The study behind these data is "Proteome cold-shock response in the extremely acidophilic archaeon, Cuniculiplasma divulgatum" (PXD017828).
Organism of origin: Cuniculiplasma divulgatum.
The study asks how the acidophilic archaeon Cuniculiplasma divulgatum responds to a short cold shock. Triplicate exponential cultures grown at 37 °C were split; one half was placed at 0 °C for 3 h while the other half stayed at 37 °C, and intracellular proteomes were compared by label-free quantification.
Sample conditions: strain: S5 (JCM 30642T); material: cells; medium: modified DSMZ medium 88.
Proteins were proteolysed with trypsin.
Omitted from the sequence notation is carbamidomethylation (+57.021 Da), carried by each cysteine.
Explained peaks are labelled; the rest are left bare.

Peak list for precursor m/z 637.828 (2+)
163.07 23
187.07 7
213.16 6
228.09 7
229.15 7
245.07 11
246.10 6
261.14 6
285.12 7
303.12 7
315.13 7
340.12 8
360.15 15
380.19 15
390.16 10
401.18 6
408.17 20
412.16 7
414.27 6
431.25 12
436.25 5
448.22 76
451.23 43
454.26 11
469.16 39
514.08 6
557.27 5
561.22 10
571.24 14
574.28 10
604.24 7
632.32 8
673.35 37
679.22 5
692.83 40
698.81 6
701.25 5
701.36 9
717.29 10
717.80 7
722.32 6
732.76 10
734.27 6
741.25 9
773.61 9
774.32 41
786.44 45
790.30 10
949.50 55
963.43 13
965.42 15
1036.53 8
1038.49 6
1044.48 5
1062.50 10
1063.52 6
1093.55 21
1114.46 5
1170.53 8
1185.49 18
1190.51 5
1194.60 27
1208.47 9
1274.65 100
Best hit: unidentified
Measured neutral mass: 1273.641 Da